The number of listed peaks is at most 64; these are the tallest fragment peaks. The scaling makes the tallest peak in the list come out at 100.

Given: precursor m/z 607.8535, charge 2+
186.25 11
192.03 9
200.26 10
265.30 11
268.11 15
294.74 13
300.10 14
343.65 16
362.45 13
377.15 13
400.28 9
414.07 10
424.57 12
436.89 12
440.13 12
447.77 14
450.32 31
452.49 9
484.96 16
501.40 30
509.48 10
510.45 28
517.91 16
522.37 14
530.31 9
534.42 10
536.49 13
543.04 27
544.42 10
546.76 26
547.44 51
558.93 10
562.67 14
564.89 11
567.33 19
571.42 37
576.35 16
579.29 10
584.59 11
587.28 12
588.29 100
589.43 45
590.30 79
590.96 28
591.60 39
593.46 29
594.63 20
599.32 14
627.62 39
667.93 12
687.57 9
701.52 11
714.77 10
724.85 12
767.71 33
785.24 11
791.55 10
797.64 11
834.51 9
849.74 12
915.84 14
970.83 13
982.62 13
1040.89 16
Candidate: SVLLDVSAGQLL
How sure: high, 95%
Lower-ranked matches: -
Modifications: none
Theoretical neutral mass: 1213.6918 Da
Mass error: +0.5 ppm
Share of listed intensity explained: 22%
Backbone bonds with an ion: 4 of 11
Protein: Putative phospholipase B-like 2 (PLBD2, Q8NHP8)
Position in protein: 63-74
Taxon: Homo sapiens
Neutral mass: 1213.692 Da
Residues whose order the peaks leave open: S1-L3, L4-D5, A8-L12
Identified fragments:
m/z 300.10: b3
m/z 501.40: y5
m/z 510.45: b5-H2O
m/z 588.29: y6
m/z 589.43: y6 13C
m/z 627.62: b6
m/z 687.57: y7

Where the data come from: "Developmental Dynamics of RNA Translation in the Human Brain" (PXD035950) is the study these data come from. The biological source of the sample is Homo sapiens. The sample: material: neurons. Cleavage enzyme: trypsin. Setup: LTQ Orbitrap Velos, CID. Low-resolution MS/MS; allow 0.5 m/z on fragment masses.